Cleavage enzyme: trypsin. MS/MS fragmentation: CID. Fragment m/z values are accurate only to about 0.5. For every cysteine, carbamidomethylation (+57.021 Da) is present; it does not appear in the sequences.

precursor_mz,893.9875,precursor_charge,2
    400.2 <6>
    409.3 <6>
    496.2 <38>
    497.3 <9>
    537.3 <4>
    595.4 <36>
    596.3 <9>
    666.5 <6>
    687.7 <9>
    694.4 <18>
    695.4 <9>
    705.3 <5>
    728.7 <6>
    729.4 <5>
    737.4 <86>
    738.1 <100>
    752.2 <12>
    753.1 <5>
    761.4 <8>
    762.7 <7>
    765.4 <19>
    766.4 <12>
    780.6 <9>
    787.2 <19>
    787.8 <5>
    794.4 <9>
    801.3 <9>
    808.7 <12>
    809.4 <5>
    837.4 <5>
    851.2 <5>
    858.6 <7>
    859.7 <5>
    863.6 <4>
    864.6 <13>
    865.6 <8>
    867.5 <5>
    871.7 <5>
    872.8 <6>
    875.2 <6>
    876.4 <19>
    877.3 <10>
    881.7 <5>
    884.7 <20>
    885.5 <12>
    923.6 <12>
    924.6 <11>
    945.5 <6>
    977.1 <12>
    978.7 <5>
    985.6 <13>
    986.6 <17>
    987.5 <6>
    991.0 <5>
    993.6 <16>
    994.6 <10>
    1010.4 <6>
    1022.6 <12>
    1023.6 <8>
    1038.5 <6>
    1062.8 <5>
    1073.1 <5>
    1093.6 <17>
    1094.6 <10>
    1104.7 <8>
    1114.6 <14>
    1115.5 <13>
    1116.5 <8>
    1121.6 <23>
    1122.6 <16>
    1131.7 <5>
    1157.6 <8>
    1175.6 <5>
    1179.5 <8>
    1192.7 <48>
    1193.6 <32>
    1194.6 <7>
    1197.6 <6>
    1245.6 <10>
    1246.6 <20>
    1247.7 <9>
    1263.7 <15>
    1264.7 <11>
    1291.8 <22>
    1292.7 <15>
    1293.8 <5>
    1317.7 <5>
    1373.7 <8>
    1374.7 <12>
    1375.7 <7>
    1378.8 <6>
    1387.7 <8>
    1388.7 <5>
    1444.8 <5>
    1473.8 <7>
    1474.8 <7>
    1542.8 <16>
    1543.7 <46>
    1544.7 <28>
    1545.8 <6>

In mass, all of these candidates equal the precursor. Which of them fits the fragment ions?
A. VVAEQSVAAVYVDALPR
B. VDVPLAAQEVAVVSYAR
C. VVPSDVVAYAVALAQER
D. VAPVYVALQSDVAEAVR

Answer: B
Matched b and y fragment ions: 4 for A, 20 for B, 3 for C and 1 for D.

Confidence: high
Fragment annotation: 737.4 -> y14²⁺, 1192.7 -> y11, 496.2 -> y4, 595.4 -> y5 or b6, 1193.6 -> y11 M+1, 1121.6 -> y10, 1291.8 -> b13, 1246.6 -> y12-NH3, 787.2 -> y15²⁺, 765.4 -> y7, 694.4 -> y6, 1093.6 -> b11, 993.6 -> y9, 1122.6 -> y10 M+1, 1263.7 -> y12, 1292.7 -> b13 M+1, 864.6 -> y8, 1022.6 -> b10, 923.6 -> b9, 1264.7 -> y12 M+1, 994.6 -> y9 M+1, 1094.6 -> b11 M+1, 1247.7 -> y12-NH3 M+1, 695.4 -> y6 M+1, 497.3 -> y4 M+1, 794.4 -> b8, 1023.6 -> b10 M+1, 865.6 -> y8 M+1, 1104.7 -> y10-NH3, 1473.8 -> y14, 1474.8 -> y14 M+1, 666.5 -> b7, 409.3 -> y3, 1378.8 -> b14